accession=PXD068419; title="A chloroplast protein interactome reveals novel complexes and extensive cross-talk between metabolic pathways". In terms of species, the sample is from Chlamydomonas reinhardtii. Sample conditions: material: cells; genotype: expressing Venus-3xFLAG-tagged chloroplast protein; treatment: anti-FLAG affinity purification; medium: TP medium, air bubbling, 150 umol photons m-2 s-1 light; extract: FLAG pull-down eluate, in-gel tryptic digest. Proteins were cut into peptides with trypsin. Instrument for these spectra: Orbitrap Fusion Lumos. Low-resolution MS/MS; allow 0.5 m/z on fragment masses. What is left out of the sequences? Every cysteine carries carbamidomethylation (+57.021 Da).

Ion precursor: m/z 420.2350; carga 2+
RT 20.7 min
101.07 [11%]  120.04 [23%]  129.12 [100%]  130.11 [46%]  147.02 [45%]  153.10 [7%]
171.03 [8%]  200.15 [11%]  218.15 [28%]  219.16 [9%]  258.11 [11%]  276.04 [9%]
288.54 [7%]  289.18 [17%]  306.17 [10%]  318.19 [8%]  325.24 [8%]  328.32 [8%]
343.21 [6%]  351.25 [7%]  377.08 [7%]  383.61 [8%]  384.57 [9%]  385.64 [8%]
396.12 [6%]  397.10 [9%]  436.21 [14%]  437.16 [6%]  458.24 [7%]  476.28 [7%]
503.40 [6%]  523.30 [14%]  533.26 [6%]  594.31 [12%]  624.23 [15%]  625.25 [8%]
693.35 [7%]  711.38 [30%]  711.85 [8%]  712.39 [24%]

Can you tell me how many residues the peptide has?
8 residues in total.

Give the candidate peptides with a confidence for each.
KSTSFAAK
Probability correct: 99%

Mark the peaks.
a1 101.07
imm F 120.04
y1-H2O 129.12
y1 147.02
y2-H2O 200.15
y2 218.15
y3 or a3 289.18
y4 436.21
y5 523.30
b5-H2O 533.26
a6 594.31
y6 624.23
y6 13C 625.25
y7 711.38

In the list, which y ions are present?
y1, y2, y4, y5, y6 and y7.